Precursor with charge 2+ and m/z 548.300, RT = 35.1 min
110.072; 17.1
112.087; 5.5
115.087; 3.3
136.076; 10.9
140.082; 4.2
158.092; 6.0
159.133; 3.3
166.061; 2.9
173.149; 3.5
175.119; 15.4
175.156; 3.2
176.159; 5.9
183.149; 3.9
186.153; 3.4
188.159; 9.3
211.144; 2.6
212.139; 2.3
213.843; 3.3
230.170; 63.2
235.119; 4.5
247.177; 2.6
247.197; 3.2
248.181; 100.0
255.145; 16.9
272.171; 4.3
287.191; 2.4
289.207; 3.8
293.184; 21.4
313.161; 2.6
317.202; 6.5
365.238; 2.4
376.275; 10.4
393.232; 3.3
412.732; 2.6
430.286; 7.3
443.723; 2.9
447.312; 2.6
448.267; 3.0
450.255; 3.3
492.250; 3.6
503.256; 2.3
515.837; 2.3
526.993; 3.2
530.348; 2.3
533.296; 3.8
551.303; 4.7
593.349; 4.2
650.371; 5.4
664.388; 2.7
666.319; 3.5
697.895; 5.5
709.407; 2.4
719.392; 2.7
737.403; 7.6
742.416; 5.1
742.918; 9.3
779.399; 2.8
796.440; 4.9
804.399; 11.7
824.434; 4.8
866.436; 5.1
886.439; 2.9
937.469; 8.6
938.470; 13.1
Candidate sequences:
1. [TMT6plex]-SLYGSSPR [very strong, 99%]
Share of listed intensity explained: 36% | Organism: Equus caballus
Fragment matches: 112.087 (imm R-NH3), 136.076 (imm Y), 158.092 (y1-NH3), 175.119 (y1), 230.170 (tag ion), 255.145 (y2-NH3), 272.171 (y2), 289.207 (a1), 317.202 (b1), 430.286 (b2), 503.256 (y5), 593.349 (b3), 650.371 (b4), 666.319 (y6), 709.407 (a5), 719.392 (b5-H2O), 737.403 (b5), 779.399 (y7), 796.440 (a6), 824.434 (b6)

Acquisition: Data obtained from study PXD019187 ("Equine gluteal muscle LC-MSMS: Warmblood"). Source organism: Equus caballus. The sample: strain: Warmblood; material: gluteus medius muscle; mixed groups: myofibrillar myopathy and control horses in one TMT10 set; extract: RIPA buffer protein extract, tryptic peptides. The peptides come from proteins digested with trypsin. Data acquired on Q Exactive HF.